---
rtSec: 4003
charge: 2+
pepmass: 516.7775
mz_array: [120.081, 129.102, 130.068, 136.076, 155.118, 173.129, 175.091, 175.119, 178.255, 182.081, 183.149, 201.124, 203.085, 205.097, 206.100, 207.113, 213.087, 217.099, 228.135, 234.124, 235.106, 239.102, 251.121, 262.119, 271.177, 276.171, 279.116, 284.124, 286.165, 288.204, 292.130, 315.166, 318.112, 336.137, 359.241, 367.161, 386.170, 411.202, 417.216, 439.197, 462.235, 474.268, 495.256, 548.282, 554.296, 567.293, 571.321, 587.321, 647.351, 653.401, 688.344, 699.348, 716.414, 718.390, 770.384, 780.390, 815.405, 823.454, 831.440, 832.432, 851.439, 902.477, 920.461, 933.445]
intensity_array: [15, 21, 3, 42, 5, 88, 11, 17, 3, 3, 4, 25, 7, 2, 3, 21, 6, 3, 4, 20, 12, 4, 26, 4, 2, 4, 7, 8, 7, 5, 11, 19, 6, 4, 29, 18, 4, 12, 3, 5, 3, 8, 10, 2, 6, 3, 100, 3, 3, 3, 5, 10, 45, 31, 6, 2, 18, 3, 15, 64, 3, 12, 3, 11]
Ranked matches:
1) SLNFPDALR [very high]
Molecular formula: C46H73N13O14; Calculated monoisotopic mass: 1031.5400 Da; Mass error: +0.4 ppm; Protein match: Purine phosphorylase, family 2 (Moth_1847, Q2RHE2); Peptide ends: one end was not made by the enzyme; Order not shown by the fragments: S1-L2
Labelled peaks: y5 (571.321), a2 (173.129), y7 (832.432), y6 (718.390), y3 (359.241), b2 (201.124), NF-CO internal (234.124), b3 (315.166), y7-NH3 (815.405), y1 (175.119), imm(F) (120.081), PDA internal (284.124), y4 (474.268), y5²⁺ (286.165), y5-NH3 (554.296), PD internal (213.087), y2 (288.204), NF internal (262.119), LN internal (228.135), b4 (462.235), y2-NH3 (271.177)

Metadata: Sample origin: Moorella thermoacetica ATCC 39073. Experimental condition: strain: ATCC 39073. Proteins were proteolysed with trypsin. Fragmentation by HCD; spectra measured on Orbitrap Fusion Lumos.